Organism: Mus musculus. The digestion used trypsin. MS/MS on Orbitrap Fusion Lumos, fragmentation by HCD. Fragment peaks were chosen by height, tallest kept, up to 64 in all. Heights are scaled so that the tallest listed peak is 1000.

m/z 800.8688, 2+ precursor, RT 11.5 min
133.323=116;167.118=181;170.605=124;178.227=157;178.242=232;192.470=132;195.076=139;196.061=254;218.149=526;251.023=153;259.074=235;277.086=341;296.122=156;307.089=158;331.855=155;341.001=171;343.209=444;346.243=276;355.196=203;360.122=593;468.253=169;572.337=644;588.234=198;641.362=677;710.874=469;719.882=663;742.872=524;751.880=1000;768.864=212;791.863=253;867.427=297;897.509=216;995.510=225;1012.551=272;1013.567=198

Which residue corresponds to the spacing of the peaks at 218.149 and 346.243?
The gap equals 128.094 and corresponds to lysine (K), which has a residue mass of 128.095.

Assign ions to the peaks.
751.880 is precursor-H3PO4++, 641.362 is y6-H3PO4, 572.337 is y5, 360.122 is b3-H2O, 218.149 is y2, 277.086 is b2, 867.427 is y7, 346.243 is y3, 1012.551 is y9-H3PO4, 791.863 is precursor-H2O++, 259.074 is b2-H2O, 897.509 is y8-H3PO4, 768.864 is precursor-CH4SO++, 355.196 is internal PEK, 588.234 is b5-H2O

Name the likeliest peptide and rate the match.
1. EM[Oxidation]TLDQKS[Phospho]PEKAK | 99%